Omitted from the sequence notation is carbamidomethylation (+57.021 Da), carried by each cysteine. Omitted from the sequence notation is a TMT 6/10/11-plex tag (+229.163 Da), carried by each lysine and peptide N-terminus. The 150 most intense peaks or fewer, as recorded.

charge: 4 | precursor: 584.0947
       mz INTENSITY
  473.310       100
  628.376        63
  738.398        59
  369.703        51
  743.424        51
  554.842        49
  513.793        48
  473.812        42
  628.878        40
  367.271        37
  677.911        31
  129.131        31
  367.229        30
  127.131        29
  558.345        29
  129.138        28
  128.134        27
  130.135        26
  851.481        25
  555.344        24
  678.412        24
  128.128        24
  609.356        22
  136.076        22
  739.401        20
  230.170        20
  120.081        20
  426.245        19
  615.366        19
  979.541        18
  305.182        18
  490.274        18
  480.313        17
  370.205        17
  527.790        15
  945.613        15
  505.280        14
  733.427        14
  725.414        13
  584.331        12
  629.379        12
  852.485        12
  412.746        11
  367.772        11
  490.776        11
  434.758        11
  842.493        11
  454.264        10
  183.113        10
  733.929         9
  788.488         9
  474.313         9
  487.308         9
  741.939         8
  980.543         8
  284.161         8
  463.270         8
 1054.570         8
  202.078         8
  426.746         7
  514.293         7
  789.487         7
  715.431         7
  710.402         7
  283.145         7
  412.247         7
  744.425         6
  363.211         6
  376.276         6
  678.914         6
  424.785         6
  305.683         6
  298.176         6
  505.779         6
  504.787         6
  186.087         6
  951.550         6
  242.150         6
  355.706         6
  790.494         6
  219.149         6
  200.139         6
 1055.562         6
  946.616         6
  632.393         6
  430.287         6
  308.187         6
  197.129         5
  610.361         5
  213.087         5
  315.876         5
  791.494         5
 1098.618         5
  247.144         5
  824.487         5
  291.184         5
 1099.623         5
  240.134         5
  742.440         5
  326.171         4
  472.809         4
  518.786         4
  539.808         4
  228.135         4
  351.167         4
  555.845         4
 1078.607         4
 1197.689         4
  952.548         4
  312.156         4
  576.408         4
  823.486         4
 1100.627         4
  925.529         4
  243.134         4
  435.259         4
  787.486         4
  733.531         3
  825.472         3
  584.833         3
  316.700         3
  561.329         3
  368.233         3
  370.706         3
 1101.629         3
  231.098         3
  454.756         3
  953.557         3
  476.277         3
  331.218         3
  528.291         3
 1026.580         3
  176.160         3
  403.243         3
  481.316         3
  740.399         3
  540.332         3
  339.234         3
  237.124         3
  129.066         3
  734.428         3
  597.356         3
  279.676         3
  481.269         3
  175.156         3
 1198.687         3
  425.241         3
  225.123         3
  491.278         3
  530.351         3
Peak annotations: immonium F (120.081), reporter ion (127.131), reporter ion (128.128), reporter ion (128.134), reporter ion (129.131), reporter ion (129.138), reporter ion (130.135), immonium Y (136.076), internal QV-CO (200.139), internal PD (213.087), internal VF-CO (219.149), internal IE-H2O (225.123), internal QV (228.135), tag ion (230.170), internal LQ (242.150), internal IE (243.134), internal VF (247.144), b3++ (305.182), b3++ M+1 (305.683), y4+++ (315.876), a1+ (339.234), b1+ (367.229), y2++ (367.271), y2++ M+1 (367.772), b1+ M+1 (368.233), b4++ (369.703), b4++ M+1 (370.205), b4++ M+2 (370.706), y1+ (376.276), y3++ (424.785), b5++ (426.245), b5++ M+1 (426.746), y4++ (473.310), y4++ M+1 (473.812), y4++ M+2 (474.313), b2+ (480.313), b6-H2O++ (481.269), b2+ M+1 (481.316), b6++ (490.274), b6++ M+1 (490.776), b6++ M+2 (491.278), b7++ (539.808), y5++ (554.842), y5++ M+1 (555.344), y5++ M+2 (555.845), b3+ (609.356), b3+ M+1 (610.361), y6++ (628.376), y6++ M+1 (628.878), y6++ M+2 (629.379), y7++ (677.911), y7++ M+1 (678.412), y7++ M+2 (678.914), a4+ (710.402), y8-NH3++ (733.427), y2+ (733.531), y8-NH3++ M+1 (733.929), y8-NH3++ M+2 (734.428), b4+ (738.398), b4+ M+1 (739.401), b4+ M+2 (740.399), y8++ (741.939), y8++ M+1 (742.440), a5+ (823.486), b5+ (851.481), b5+ M+1 (852.485), y4+ (945.613), y4+ M+1 (946.616), a6+ (951.550), a6+ M+1 (952.548), a6+ M+2 (953.557), b6+ (979.541), b6+ M+1 (980.543), b7+ (1078.607)
ID: HIEELQVFYPDKK, almost certain, 99%
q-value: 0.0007

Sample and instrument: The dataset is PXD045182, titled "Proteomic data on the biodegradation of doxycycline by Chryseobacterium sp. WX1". The sample was obtained from Chryseobacterium sp. P567. Conditions of this sample: strain: WX1; material: cells; time: 24 h; medium: doxycycline degradation medium. The protease used was trypsin. Acquired on Orbitrap Exploris 480 with HCD.